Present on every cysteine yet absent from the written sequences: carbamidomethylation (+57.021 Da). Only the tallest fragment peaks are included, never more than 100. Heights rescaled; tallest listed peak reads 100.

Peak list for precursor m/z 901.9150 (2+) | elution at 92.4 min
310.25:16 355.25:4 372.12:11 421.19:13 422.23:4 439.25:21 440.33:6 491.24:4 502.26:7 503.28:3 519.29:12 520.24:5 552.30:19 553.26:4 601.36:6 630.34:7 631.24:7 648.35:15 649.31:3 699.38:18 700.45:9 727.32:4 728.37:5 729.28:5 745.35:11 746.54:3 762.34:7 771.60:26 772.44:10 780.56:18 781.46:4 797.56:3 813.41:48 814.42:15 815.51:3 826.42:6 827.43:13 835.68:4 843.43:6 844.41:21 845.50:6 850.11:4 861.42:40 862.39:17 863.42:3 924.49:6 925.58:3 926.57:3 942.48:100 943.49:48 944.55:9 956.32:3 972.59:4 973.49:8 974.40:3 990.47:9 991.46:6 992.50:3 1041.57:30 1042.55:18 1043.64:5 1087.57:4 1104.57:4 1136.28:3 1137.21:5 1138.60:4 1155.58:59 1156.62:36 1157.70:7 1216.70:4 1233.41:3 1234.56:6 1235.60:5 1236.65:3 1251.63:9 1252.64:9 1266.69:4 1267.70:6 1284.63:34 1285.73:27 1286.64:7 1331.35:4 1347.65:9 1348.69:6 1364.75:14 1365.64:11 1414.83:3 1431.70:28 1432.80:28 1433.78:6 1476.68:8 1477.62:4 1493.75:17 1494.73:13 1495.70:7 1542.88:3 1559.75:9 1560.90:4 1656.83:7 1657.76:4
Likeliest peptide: DQQFENVENFLEYK (99%)
Chemical formula: C81H115N19O28; Calculated monoisotopic mass: 1801.8159 Da; Precursor error: -0.2 ppm; Matched intensity: 85%; Protein match: Oligopeptidase F (pepF, Q600D5); Location: 45-58; Protein's organism: Mesomycoplasma hyopneumoniae; Residues the ladder does not order: D1-Q2
Peak labels:
y2: 310.25
b3-NH3: 355.25
b3: 372.12
y3-H2O: 421.19
y3: 439.25
y3 M+1: 440.33
a4: 491.24
b4-NH3: 502.26
b4-NH3 M+1: 503.28
b4: 519.29
b4 M+1: 520.24
y4: 552.30
y4 M+1: 553.26
b5-H2O: 630.34
b5: 648.35
b5 M+1: 649.31
y5: 699.38
y5 M+1: 700.45
b6-NH3: 745.35
b6-NH3 M+1: 746.54
b6: 762.34
y12-H2O 2+: 771.60
y12 2+: 780.56
y6: 813.41
y6 M+1: 814.42
b7-H2O: 843.43
b7-NH3 or y13 2+: 844.41
b7: 861.42
b7 M+1: 862.39
y7-H2O: 924.49
y7-H2O M+1: 925.58
y7: 942.48
y7 M+1: 943.49
b8-NH3: 973.49
b8-NH3 M+1: 974.40
b8: 990.47
b8 M+1: 991.46
y8: 1041.57
y8 M+1: 1042.55
b9: 1104.57
y9-NH3: 1138.60
y9: 1155.58
y9 M+1: 1156.62
b10-NH3: 1234.56
b10-NH3 M+1: 1235.60
b10: 1251.63
b10 M+1: 1252.64
y10-H2O: 1266.69
y10-NH3: 1267.70
y10: 1284.63
y10 M+1: 1285.73
b11-NH3: 1347.65
b11-NH3 M+1: 1348.69
b11: 1364.75
b11 M+1: 1365.64
y11: 1431.70
y11 M+1: 1432.80
b12-NH3: 1476.68
b12-NH3 M+1: 1477.62
b12: 1493.75
b12 M+1: 1494.73
y12: 1559.75
y12 M+1: 1560.90
b13: 1656.83
b13 M+1: 1657.76

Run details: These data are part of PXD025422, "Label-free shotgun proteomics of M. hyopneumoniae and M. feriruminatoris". Species listed for the study: Mesomycoplasma hyopneumoniae 232 and Mycoplasma feriruminatoris. The sample: strain: 232; material: cells; medium: Hayflick medium without glucose with 0.5% sodium pyruvate; time: 48 h growth. Proteins were subjected to digestion with trypsin. Fragmentation: CID; instrument: LTQ Orbitrap Velos. Low-resolution MS/MS; allow 0.5 m/z on fragment masses.